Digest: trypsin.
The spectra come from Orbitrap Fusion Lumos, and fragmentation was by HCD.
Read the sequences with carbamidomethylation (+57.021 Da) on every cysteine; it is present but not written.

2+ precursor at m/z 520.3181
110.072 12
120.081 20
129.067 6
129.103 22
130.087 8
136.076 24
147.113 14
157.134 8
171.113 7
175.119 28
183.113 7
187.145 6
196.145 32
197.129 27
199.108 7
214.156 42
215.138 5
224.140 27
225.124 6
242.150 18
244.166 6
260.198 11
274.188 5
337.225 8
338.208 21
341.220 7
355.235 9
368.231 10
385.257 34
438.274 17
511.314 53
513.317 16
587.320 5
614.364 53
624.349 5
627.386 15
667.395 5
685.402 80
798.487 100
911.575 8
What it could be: {"QLLATQPLR": "99%"}
PTMs: none
Formula: C46H82N14O13
Calculated monoisotopic mass: 1038.6186 Da
Share of listed intensity explained: 65%
Bond coverage: 7 of 8
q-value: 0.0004
Neutral mass: 1038.622 Da
Ion assignments: 175.119 [y1] | 214.156 [a2] | 224.140 [b2-18] | 225.124 [b2-17] | 242.150 [b2] | 337.225 [b3-18] | 338.208 [b3-17] | 355.235 [b3] | 368.231 [y3-17] | 385.257 [y3] | 511.314 [precursor-18^2] | 513.317 [y4] | 614.364 [y5] | 667.395 [y6-18] | 685.402 [y6] | 798.487 [y7] | 911.575 [y8]